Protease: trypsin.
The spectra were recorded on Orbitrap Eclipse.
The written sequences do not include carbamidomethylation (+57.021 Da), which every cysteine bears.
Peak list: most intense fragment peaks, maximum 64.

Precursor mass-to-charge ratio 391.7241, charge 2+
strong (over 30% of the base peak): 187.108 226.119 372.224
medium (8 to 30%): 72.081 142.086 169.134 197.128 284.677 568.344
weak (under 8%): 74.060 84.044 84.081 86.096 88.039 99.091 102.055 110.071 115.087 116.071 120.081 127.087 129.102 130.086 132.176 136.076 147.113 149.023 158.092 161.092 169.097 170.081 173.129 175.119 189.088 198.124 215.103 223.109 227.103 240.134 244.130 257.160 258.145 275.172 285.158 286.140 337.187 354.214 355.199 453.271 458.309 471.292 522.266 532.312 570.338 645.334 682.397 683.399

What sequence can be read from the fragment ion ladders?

The precursor, m/z 391.7241 with charge state 2+, has neutral mass 781.434 Da.

Beginning at water plus a proton (19.018), read the y ions from the C-terminus:
y1 147.113: +128.095 = K
y2 275.172: +128.059 = Q
y3 372.224: +97.052 = P
y4 471.292: +99.068 = V
y5 568.344: +97.052 = P
MH+ - last y ion: 214.10 = perhaps D + V (order unknown)

Putting the steps together: [214.10]PVPQK. This is not a full sequence.

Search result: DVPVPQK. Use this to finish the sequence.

The gap of 214.10 is DV, calculated 214.095.
Whole peptide: calculated 781.433 Da, measured 781.434.

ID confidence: 99%
Annotated peaks: immonium V 72.081, immonium Q-NH3 84.044, immonium K-NH3 84.081, a1 88.039, y1-H2O 129.102, y1-NH3 130.086, y1 147.113, internal-VP-CO 169.134, a2 187.108, internal-VP 197.128, internal-PQ-CO 198.124, b2 215.103, internal-PQ 226.119, y2-H2O 257.160, y2-NH3 258.145, y2 275.172, y5++ 284.677, y3-H2O 354.214, y3-NH3 355.199, y3 372.224, y4 471.292, y5 568.344